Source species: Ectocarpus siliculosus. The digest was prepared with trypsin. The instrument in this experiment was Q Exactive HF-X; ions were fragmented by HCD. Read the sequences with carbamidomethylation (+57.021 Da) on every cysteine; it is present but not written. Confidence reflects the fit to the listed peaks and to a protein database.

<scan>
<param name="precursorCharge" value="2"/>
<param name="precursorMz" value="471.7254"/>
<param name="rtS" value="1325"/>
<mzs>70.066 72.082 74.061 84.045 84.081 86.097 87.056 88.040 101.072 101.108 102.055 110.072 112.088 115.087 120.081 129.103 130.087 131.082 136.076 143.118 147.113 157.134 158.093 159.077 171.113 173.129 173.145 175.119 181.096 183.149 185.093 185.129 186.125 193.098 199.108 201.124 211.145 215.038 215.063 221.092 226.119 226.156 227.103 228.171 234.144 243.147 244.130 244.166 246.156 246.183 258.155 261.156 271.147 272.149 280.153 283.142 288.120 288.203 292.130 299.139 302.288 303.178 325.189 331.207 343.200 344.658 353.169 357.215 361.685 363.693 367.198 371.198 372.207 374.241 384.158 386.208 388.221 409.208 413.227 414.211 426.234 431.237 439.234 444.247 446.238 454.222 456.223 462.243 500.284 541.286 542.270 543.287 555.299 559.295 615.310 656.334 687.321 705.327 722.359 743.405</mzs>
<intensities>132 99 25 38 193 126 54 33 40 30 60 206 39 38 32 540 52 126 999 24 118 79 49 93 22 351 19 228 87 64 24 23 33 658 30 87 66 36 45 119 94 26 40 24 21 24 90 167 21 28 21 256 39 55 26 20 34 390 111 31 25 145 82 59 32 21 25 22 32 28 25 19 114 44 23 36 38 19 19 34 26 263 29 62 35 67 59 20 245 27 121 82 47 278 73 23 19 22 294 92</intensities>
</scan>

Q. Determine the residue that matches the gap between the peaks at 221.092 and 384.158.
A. Measured gap 163.066 versus residue mass 163.063: a match to tyrosine (Y).

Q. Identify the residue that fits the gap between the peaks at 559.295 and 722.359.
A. The step is 163.064; tyrosine (Y) has residue mass 163.063 and matches it.

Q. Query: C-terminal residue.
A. R (arginine).

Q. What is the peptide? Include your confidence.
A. GYYQQGAR
Assignment confidence: 0.99

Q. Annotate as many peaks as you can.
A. immonium Q-17 (84.045), immonium Q (101.072), immonium R-17 (112.088), immonium Y (136.076), y1-17 (158.093), y1 (175.119), a2 (193.098), b2 (221.092), y2 (246.156), y5^2 (280.153), y3 (303.178), y6-17^2 (353.169), y6^2 (361.685), b3 (384.158), y4-18 (413.227), y4-17 (414.211), y4 (431.237), y5-17 (542.270), y5 (559.295), y6-17 (705.327), y6 (722.359)
Apparently also in the isolation window: TVKDPDLR (2+), giving b2 (201.124), y2 (288.203), b4 (444.247), y4 (500.284), y5 (615.310), y6 (743.405)